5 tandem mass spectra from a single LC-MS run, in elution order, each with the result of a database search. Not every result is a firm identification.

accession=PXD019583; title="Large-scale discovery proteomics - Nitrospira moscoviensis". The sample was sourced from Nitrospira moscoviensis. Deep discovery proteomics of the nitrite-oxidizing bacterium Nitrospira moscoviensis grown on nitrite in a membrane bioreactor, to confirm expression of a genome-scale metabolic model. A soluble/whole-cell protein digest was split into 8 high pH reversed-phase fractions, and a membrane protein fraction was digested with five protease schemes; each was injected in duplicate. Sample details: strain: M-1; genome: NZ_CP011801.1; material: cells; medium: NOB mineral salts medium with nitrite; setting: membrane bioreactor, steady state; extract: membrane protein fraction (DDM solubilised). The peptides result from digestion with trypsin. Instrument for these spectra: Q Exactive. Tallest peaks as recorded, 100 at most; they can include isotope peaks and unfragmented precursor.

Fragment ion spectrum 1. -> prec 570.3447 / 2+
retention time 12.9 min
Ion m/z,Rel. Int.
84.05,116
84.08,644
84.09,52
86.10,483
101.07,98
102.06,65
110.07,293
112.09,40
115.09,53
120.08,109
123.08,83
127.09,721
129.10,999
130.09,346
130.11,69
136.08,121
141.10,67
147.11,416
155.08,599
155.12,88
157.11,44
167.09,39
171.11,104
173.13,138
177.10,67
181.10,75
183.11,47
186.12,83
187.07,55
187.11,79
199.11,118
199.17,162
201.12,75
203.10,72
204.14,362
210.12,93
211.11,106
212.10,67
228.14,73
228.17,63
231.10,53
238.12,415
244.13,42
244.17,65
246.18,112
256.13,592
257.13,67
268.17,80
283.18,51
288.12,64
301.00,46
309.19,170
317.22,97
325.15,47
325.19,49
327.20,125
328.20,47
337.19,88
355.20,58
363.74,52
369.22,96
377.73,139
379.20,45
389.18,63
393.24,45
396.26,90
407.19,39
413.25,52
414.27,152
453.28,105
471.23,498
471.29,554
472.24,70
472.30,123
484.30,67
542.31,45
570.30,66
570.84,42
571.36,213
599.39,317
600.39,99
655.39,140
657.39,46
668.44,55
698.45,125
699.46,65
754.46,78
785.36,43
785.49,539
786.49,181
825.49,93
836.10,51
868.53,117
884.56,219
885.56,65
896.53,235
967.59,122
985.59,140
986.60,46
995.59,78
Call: GPTVSVKGPLGK
Estimated probability: 99%
Elemental formula: C51H90N14O15; Calculated monoisotopic mass: 1138.6710 Da; Intensity explained: 66%; Organism: Nitrospira moscoviensis; Precursor neutral mass: 1138.675 Da
Fragment annotation: y1+ +K (147.11), y2+ +G (204.14), y3+ +L (317.22), y4+ +P (414.27), y5+ +G (471.29), y6+ +K (599.39), y7+ +V (698.45), y8+ +S (785.49), y8++ (393.24), y9+ +V (884.56), y10+ +T (985.59), b2+ +GP (155.08), b3+ +T (256.13), b4+ +V (355.20), y1-H2O+ (129.10), y1-NH3+ (130.09), y2-H2O+ (186.12), y2-NH3+ (187.11), y4-H2O+ (396.26), y10-H2O+ (967.59), y10-H2O++ (484.30), b3-H2O+ (238.12), b4-H2O+ (337.19), a2+ (127.09), a3+ (228.14), a4+ (327.20), internal LG (171.11), internal TV-CO (173.13), internal PT-H2O (181.10), internal TV-H2O (183.11), internal PT (199.11), internal TV (201.12), internal VK (228.17), internal GPL (268.17), internal KGP (283.18), internal GPLG (325.19), Imm-K-NH3 (84.08), Imm-L/I (86.10), y1-H2O+ isotope (130.11), b3+ isotope (257.13), y5+ isotope (472.30), y6+ isotope (600.39), y8+ isotope (786.49), y9+ isotope (885.56), y10+ isotope (986.60)

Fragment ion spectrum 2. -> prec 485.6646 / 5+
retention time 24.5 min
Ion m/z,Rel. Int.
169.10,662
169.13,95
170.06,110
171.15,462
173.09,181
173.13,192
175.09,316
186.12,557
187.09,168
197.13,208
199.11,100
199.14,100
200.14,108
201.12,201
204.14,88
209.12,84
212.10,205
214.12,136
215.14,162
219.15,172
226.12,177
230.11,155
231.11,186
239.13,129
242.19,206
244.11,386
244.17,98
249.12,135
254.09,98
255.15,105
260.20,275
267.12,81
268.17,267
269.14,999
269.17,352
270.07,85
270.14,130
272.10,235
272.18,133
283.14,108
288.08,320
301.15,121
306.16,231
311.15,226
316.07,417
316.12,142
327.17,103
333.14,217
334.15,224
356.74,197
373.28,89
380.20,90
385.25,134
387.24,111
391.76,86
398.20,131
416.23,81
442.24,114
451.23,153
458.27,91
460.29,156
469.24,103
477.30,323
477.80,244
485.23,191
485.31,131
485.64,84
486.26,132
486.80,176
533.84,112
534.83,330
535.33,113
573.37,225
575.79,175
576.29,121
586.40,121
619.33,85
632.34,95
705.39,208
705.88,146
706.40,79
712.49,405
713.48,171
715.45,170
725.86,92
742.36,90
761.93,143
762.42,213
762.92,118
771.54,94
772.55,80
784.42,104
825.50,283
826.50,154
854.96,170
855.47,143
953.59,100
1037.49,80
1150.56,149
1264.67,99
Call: ATGAPAVFWLNKDRAHDAELIK picked at isotope +1
Estimated probability: 99%
Elemental formula: C110H171N31O31; Calculated monoisotopic mass: 2422.2757 Da; Intensity explained: 14%; Organism: Nitrospira moscoviensis; Precursor neutral mass: 2423.287 Da (M+1 peak)
Fragment annotation: y2+ +IK (260.20), y3+ +L (373.28), y5+ +AE (573.37), y13++ (761.93), y14++ +W (854.96), y15+++ +F (619.33), b2+ +AT (173.09), b3+ +G (230.11), b4+ +A (301.15), b5+ +P (398.20), b6+ +A (469.24), y2-H2O+ (242.19), b3-H2O+ (212.10), b4-H2O+ (283.14), b5-H2O+ (380.20), b6-H2O+ (451.23), y14++ isotope (855.47)

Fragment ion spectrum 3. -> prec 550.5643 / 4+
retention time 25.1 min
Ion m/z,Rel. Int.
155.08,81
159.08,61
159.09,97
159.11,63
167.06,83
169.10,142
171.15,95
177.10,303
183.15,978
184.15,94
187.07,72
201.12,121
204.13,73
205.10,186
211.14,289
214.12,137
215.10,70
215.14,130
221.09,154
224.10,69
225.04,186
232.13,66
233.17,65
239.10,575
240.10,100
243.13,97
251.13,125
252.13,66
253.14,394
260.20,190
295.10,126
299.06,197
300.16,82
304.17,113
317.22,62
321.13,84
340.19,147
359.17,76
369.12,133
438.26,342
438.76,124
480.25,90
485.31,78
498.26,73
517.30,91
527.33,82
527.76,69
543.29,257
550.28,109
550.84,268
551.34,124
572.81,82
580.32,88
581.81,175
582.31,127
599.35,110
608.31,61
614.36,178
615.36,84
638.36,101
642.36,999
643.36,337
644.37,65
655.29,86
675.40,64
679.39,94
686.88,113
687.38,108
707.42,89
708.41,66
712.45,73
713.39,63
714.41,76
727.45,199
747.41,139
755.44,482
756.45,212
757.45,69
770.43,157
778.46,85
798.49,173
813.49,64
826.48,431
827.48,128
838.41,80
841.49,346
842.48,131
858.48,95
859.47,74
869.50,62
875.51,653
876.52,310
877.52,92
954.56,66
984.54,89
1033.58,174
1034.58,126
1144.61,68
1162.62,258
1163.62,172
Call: DSRLAVIAPIEGTPAYRAGIK picked at isotope +1
Estimated probability: 99%
Elemental formula: C98H164N28O29; Calculated monoisotopic mass: 2197.2219 Da; Intensity explained: 50%; Organism: Nitrospira moscoviensis; Precursor neutral mass: 2198.228 Da (M+1 peak)
Fragment annotation: y2+ +IK (260.20), y3+ +G (317.22), y3++ (159.11), y6+ +YRA (707.42), y7+ +A (778.46), y8+ +P (875.51), y8++ (438.26), y10+ +GT (1033.58), y10++ (517.30), y11+ +E (1162.62), y11++ (581.81), y12++ +I (638.36), y13++ +P (686.88), b3+ +DSR (359.17), b5+ +LA (543.29), b6+ +V (642.36), b7+ +I (755.44), b8+ +A (826.48), y5-NH3+ (527.33), y8-NH3+ (858.48), y11-H2O+ (1144.61), y11-H2O++ (572.81), y14-H2O++ (713.39), y15-NH3++ (770.43), a6+ (614.36), a7+ (727.45), a8+ (798.49), internal IEG (300.16), internal PIE (340.19), internal PIEGT (498.26), y8++ isotope (438.76), y11++ isotope (582.31), a6+ isotope (615.36), b6+ isotope (643.36), b6+ 2nd isotope (644.37), y13++ isotope (687.38), b7+ isotope (756.45), b7+ 2nd isotope (757.45), b8+ isotope (827.48), y8+ isotope (876.52), y8+ 2nd isotope (877.52), y10+ isotope (1034.58), y11+ isotope (1163.62)

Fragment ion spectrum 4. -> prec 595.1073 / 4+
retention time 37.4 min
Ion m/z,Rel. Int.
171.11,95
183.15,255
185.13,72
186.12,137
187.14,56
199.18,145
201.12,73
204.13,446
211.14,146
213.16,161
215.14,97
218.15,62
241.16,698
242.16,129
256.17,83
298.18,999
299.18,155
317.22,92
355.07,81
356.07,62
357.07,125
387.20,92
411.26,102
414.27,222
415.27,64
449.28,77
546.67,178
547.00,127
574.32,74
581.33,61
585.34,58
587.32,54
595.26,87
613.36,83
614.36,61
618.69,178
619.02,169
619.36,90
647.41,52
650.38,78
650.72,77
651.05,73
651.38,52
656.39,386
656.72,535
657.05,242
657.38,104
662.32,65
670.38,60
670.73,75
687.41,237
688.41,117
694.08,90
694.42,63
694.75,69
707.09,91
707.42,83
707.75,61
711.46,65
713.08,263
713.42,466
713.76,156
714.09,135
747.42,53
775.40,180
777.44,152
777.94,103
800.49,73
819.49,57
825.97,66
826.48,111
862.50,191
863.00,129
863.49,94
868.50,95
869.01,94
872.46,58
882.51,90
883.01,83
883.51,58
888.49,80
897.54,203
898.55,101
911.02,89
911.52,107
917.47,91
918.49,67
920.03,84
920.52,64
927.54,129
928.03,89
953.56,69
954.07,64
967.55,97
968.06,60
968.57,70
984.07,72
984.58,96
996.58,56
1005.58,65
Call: [Formyl]-LVGILTDTDIVRRAVAGGKPLGK
Estimated probability: 70%
Runners-up: none of these [30%]
Precursor neutral mass: 2376.400 Da
Fragment annotation: y2+ +GK (204.13), y3+ +L (317.22), y4+ +P (414.27), y10+ (897.54), y10++ (449.28), y14++ (711.46), y16++ +TD (819.49), y16+++ (546.67), y18++ +TD (927.54), y18+++ (618.69), y19++ +L (984.07), y19+++ (656.39), y20+++ +I (694.08), y21+++ +G (713.08), b2+ +[Formyl]-LV (241.16), b3+ +G (298.18), b4+ +I (411.26), b15++ (825.97), y2-H2O+ (186.12), y17-NH3++ (868.50), a2+ (213.16), internal GI (171.11), internal PL-CO (183.15), internal LT-CO (187.14), internal PL (211.14), internal LT (215.14), b2+ isotope (242.16), b3+ isotope (299.18), y4+ isotope (415.27), y16+++ isotope (547.00), y18+++ isotope (619.02), y18+++ 2nd isotope (619.36), y19+++ isotope (656.72), y19+++ 2nd isotope (657.05), y19+++ 3rd isotope (657.38), y20+++ isotope (694.42), y20+++ 2nd isotope (694.75), y21+++ isotope (713.42), y21+++ 2nd isotope (713.76), y21+++ 3rd isotope (714.09), b15++ isotope (826.48), y17-NH3++ isotope (869.01), y10+ isotope (898.55), y18++ isotope (928.03), y19++ isotope (984.58)

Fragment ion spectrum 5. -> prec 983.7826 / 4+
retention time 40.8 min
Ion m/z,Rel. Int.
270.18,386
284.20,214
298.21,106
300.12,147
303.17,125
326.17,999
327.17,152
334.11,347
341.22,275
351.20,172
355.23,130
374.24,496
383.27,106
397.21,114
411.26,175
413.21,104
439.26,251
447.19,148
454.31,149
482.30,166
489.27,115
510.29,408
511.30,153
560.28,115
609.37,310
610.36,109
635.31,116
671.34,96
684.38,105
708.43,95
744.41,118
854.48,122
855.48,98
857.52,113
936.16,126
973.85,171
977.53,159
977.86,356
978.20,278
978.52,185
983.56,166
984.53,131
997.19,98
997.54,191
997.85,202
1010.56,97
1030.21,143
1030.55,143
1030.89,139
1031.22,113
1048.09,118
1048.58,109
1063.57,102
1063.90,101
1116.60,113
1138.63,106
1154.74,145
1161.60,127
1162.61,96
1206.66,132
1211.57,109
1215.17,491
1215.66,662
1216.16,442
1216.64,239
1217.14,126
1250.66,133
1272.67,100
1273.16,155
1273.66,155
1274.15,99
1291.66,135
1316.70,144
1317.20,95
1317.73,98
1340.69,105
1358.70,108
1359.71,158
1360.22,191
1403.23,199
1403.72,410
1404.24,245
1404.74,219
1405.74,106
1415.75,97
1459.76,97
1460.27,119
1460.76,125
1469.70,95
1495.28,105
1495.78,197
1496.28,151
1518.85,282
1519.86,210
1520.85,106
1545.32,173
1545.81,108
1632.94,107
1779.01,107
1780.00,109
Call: FSPDLLAVVALSSSDPTHDTVFISNYALLRVIDNLK picked at isotope +1
Estimated probability: 99%
Elemental formula: C179H284N44O55; Calculated monoisotopic mass: 3930.0779 Da; Intensity explained: 56%; Organism: Nitrospira moscoviensis; Precursor neutral mass: 3931.101 Da (M+1 peak)
Fragment annotation: y3+ +NLK (374.24), y4+ +D (489.27), y7+ +RVI (857.52), y10+ +ALL (1154.74), y13+ +SNY (1518.85), y15+ +FI (1779.01), y19+++ (744.41), y21++ +PT (1215.17), y22++ +D (1272.67), y24++ +SS (1359.71), y25++ +S (1403.23), y26++ +L (1459.76), y27++ +A (1495.28), y27+++ (997.19), y28+++ +V (1030.21), b4+ (447.19), b5+ +L (560.28), y21-NH3++ (1206.66), internal AVV (270.18), internal LAV (284.20), internal LLA (298.21), internal PDL (326.17), internal AVVA (341.22), internal LAVV (383.27), internal SPDL (413.21), internal PDLL (439.26), internal PDLLA (510.29), internal PDL isotope (327.17), internal PDLLA isotope (511.30), y27+++ isotope (997.54), y28+++ isotope (1030.55), y28+++ 2nd isotope (1030.89), y28+++ 3rd isotope (1031.22), y21++ isotope (1215.66), y21++ 2nd isotope (1216.16), y22++ isotope (1273.16), y22++ 2nd isotope (1273.66), y22++ 3rd isotope (1274.15), y24++ isotope (1360.22), y25++ isotope (1403.72), y26++ isotope (1460.27), y26++ 2nd isotope (1460.76), y27++ isotope (1495.78), y27++ 2nd isotope (1496.28), y13+ isotope (1519.86), y15+ isotope (1780.00)